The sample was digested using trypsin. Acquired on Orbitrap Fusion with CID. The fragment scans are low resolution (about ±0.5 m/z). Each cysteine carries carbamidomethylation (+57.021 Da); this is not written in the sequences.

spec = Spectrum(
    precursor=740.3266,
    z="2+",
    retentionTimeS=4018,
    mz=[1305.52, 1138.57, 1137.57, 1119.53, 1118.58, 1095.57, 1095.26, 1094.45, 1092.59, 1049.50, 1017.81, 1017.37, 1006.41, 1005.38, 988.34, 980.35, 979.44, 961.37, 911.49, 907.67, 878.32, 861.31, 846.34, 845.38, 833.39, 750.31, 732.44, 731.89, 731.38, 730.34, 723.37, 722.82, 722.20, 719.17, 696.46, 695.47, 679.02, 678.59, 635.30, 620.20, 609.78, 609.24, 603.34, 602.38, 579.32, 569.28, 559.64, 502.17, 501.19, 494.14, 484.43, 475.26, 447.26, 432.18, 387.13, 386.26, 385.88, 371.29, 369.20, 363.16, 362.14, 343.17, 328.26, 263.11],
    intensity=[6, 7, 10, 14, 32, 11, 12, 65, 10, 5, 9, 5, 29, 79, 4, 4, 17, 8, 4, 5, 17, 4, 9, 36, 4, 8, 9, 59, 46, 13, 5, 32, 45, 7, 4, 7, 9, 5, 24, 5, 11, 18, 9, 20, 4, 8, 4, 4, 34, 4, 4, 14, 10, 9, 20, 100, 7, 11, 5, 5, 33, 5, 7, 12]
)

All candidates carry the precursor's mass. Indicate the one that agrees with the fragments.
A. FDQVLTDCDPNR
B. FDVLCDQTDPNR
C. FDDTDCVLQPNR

B
Count the b and y ions that match: 8 for A, 18 for B and 6 for C.

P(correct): 99%
Assignments:
b2	263.11
b3	362.14
b3+i	363.16
y3-NH3	369.20
y3	386.26
y3+i	387.13
a4	447.26
b4	475.26
y4	501.19
y4+i	502.17
y5	602.38
y5+i	603.34
y10^2	609.24
b5	635.30
y6	730.34
precursor-H2O^2	731.38
b6	750.31
y7	845.38
y7+i	846.34
b7-NH3	861.31
b7	878.32
b8-H2O	961.37
b8	979.44
b8+i	980.35
y8-NH3	988.34
y8	1005.38
y8+i	1006.41
b9	1094.45
b9+i	1095.26
y9	1118.58
y9+i	1119.53
b11	1305.52